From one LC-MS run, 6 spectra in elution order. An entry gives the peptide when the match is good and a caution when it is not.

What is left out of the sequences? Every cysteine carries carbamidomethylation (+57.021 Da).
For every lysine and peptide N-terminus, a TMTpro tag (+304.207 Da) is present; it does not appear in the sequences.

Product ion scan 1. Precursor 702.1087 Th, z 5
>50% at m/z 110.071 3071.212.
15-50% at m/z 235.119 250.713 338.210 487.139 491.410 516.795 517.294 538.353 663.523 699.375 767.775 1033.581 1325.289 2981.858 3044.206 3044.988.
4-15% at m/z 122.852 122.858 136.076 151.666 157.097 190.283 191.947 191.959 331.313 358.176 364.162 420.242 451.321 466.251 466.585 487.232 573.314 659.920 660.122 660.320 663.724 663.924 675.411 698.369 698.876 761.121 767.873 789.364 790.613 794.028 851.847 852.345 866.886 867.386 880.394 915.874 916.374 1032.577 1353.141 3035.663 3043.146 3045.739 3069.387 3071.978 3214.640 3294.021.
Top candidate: DTDSTGS[+79.9663]PDRDGMQPS[+79.9663]PHEPPYHSK
Reliability: 0.20
Alternative assignments: DTDS[+79.9663]TGS[+79.9663]PDRDGMQPSPHEPPYHSK 0.15; DTDS[+79.9663]TGSPDRDGMQPS[+79.9663]PHEPPYHSK 0.15; DT[+79.9663]DSTGS[+79.9663]PDRDGMQPSPHEPPYHSK 0.15
Neutral mass: 3505.507 Da
Labelled peaks (top candidate):
m/z 451.32: y1
m/z 538.35: y2
m/z 675.41: y3
m/z 338.21: y3++
m/z 1032.58: y6
m/z 516.80: y6++
m/z 698.37: y9++
m/z 420.24: b1
m/z 358.18: int(PPY)
m/z 364.16: int(PHE)
m/z 110.07: immonium H
m/z 136.08: immonium Y
m/z 517.29: y6++ isotope
m/z 698.88: y9++ isotope
m/z 699.38: y9++ 2nd isotope

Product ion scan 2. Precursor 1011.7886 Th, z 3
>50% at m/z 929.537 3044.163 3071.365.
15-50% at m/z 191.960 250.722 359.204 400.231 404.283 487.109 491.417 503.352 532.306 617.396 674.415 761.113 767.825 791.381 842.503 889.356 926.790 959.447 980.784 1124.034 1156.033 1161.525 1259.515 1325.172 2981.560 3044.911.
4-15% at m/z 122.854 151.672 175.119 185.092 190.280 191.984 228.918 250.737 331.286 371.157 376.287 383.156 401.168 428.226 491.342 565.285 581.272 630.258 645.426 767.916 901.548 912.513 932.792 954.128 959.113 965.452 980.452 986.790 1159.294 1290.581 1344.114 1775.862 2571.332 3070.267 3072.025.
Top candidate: VVNGPASPSESTSEEPGSQPEHS[+79.9663]PSR
Reliability: 0.90
Backbone bonds with an ion: 10 of 25
Neutral mass: 3032.344 Da
Labelled peaks:
m/z 175.12: y1
m/z 359.20: y3
m/z 889.36: y7
m/z 404.28: b1
m/z 503.35: b2
m/z 617.40: b3
m/z 674.42: b4
m/z 842.50: b6
m/z 929.54: b7
m/z 1775.86: b15
m/z 428.23: y4-H3PO4
m/z 565.29: y5-H3PO4
m/z 791.38: y7-H3PO4
m/z 912.51: b7-NH3
m/z 376.29: a1
m/z 901.55: a7
m/z 371.16: int(EPGS)
m/z 401.17: int(SPSE)

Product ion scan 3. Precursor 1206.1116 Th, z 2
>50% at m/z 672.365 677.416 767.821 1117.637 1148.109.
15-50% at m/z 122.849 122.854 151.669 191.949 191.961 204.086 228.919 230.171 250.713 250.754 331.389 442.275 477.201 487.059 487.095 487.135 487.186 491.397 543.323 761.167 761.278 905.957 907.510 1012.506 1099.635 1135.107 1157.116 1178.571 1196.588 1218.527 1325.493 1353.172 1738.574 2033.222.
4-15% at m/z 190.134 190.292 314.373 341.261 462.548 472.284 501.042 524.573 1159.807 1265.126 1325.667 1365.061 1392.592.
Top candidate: HTEPNETT[+79.9663]PLTEPEK
Reliability: 0.95
Alternative assignments: HTEPNET[+79.9663]TPLTEPEK 0.05
Backbone bonds with an ion: 7 of 14
Neutral mass: 2410.209 Da
Labelled peaks (top candidate):
m/z 677.42: y3
m/z 907.51: y5
m/z 1117.64: y7
m/z 442.28: b1
m/z 543.32: b2
m/z 672.37: b3
m/z 1012.51: b6
m/z 1099.64: y7-H2O
m/z 1196.59: b8-H3PO4
m/z 1157.12: parent-H3PO4++

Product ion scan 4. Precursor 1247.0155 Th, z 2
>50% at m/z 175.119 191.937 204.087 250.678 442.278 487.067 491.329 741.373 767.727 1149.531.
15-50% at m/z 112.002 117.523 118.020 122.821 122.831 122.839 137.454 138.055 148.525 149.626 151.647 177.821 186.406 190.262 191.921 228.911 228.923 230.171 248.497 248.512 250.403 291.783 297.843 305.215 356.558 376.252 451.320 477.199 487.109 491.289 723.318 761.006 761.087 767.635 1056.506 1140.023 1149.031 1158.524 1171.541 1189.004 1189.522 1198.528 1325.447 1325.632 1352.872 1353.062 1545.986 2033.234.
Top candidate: ASYDSVEDS[+79.9663]SESENS[+79.9663]PVAR
Reliability: 0.40
Alternative assignments: ASYDSVEDSS[+79.9663]ESENS[+79.9663]PVAR 0.25; ASYDSVEDSSES[+79.9663]ENS[+79.9663]PVAR 0.15
Neutral mass: 2492.016 Da
Labelled peaks (top candidate):
m/z 175.12: y1
m/z 442.28: y4
m/z 723.32: y6
m/z 376.25: b1
m/z 741.37: b4
m/z 1056.51: b7
m/z 1171.54: b8
m/z 305.22: whole tag

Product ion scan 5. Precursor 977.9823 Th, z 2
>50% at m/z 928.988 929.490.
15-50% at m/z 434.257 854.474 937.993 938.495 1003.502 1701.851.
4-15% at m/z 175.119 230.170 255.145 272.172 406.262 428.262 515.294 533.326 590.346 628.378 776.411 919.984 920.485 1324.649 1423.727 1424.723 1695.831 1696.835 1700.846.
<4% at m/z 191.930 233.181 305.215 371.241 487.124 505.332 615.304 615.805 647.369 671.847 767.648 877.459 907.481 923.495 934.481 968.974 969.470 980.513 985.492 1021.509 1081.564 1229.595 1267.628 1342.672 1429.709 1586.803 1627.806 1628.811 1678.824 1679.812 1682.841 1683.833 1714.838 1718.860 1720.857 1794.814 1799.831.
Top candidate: EVGGETGS[+79.9663]PELSGVPR
Reliability: 0.99
Backbone bonds with an ion: 14 of 15
Neutral mass: 1953.950 Da
Labelled peaks:
m/z 175.12: y1
m/z 272.17: y2
m/z 371.24: y3
m/z 428.26: y4
m/z 515.29: y5
m/z 628.38: y6
m/z 854.47: y8
m/z 434.26: b1
m/z 533.33: b2
m/z 590.35: b3
m/z 647.37: b4
m/z 776.41: b5
m/z 877.46: b6
m/z 934.48: b7
m/z 255.15: y2-NH3
m/z 923.50: y9-H3PO4
m/z 980.51: y10-H3PO4
m/z 1081.56: y11-H3PO4
m/z 1267.63: y13-H3PO4
m/z 1324.65: y14-H3PO4
m/z 1423.73: y15-H3PO4
m/z 1003.50: b8-H3PO4
m/z 1229.60: b10-H3PO4
m/z 1342.67: b11-H3PO4
m/z 1429.71: b12-H3PO4
m/z 406.26: a1
m/z 505.33: a2
m/z 928.99: parent-H3PO4++
m/z 968.97: parent-H2O++
m/z 969.47: parent-NH3++
m/z 305.22: whole tag
m/z 929.49: parent-H3PO4++ isotope
m/z 1424.72: y15-H3PO4 isotope

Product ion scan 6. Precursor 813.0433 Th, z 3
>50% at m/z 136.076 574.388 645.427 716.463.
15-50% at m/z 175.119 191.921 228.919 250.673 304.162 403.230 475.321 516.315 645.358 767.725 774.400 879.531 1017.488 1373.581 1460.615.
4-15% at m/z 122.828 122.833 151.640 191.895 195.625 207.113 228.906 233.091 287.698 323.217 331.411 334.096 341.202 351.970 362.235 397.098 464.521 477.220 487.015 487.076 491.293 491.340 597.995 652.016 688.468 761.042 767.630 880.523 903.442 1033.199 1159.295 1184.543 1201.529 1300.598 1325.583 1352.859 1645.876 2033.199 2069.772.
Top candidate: GLVAAYSGDS[+79.9663]DNEEELVER
Reliability: 0.95
Backbone bonds with an ion: 14 of 18
Neutral mass: 2436.108 Da
Labelled peaks:
m/z 175.12: y1
m/z 304.16: y2
m/z 403.23: y3
m/z 516.32: y4
m/z 645.36: y5
m/z 774.40: y6
m/z 903.44: y7
m/z 1017.49: y8
m/z 362.24: b1
m/z 475.32: b2
m/z 574.39: b3
m/z 645.43: b4
m/z 716.46: b5
m/z 879.53: b6
m/z 1201.53: y10-H3PO4
m/z 1373.58: y12-H3PO4
m/z 1460.62: y13-H3PO4
m/z 688.47: a5
m/z 136.08: immonium Y

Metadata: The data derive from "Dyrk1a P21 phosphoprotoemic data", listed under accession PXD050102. Species: Mus musculus. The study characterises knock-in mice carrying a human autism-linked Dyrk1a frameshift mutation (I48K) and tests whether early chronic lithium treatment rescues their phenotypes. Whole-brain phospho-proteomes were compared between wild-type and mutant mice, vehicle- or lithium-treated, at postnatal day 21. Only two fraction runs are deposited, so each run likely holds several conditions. Experimental condition: material: whole brain; time: postnatal day 21; extract: phosphopeptide immunoaffinity enrichment. Digestion: trypsin. Acquisition: HCD on Orbitrap Fusion.